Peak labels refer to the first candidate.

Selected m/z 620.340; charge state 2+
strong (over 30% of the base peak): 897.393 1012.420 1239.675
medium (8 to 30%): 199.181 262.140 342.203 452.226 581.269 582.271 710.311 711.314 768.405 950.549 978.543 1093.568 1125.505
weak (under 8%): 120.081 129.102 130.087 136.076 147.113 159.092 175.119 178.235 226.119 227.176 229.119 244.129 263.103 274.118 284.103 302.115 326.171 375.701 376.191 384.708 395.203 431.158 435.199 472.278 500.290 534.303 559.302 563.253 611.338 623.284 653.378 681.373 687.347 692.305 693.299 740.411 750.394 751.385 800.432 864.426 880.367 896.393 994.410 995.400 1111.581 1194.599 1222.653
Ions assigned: 120.081 -> imm(F); 129.102 -> y1-H2O; 130.087 -> y1-NH3; 136.076 -> imm(Y); 147.113 -> y1; 244.129 -> y2-H2O; 262.140 -> y2; 375.701 -> b6-H2O²⁺; 376.191 -> b6-NH3²⁺; 384.708 -> b6²⁺; 472.278 -> y4; 534.303 -> b4; 611.338 -> prec-H2O²⁺; 653.378 -> a5; 681.373 -> b5; 740.411 -> a6; 750.394 -> b6-H2O; 751.385 -> b6-NH3; 768.405 -> b6; 950.549 -> a8; 978.543 -> b8; 1093.568 -> b9; 1239.675 -> prec
Candidate: RYTIFSPLDK (confidence 99%)
Modifications: none | Monoisotopic mass: 1238.6659 Da | Matched intensity: 37% | Backbone bonds with an ion: 5 of 9 | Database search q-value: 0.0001 | Precursor neutral mass: 1238.665 Da | Order not fixed by the main ion series: R1-I4, P7-L8

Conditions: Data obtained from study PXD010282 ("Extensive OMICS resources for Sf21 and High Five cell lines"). Organisms in this study: Spodoptera frugiperda and Trichoplusia ni. Experimental condition: strain: High Five; material: cells; extract: tryptic peptides, high pH reversed-phase prefractionated; method: MaxQuant Andromeda peak list, HCD FTMS. The proteins underwent trypsin digestion. Multiply charged fragments may be listed at their singly charged m/z, since the data were charge-deconvoluted.